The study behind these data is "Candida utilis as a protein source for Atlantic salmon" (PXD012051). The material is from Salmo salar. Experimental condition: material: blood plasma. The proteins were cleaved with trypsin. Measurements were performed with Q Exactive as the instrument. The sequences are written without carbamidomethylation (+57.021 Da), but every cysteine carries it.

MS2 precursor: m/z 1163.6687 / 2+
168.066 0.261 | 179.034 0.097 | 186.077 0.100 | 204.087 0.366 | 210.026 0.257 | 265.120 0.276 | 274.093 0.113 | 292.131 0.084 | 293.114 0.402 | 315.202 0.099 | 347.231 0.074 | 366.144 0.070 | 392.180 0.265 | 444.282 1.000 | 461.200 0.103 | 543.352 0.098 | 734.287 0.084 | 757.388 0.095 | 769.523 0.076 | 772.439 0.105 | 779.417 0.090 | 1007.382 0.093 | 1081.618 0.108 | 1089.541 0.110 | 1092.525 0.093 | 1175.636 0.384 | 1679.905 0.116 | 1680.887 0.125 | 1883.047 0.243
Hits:
#1 AKIEAMKDAMLQVQLLVPSIK - probable, 90%
PTMs: none | Formula: C104H184N26O29S2 | Precursor error: +2.8 ppm | Explained intensity: 35% | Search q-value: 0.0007
Marked peaks:
mz,ion
347.23,y(3)
444.28,y(4)
543.35,y(5)
769.52,y(7)
772.44,b(7)
779.42,b(14)(2+)
1081.62,b(20)-H2O(2+)
1089.54,b(10)
1883.05,b(17)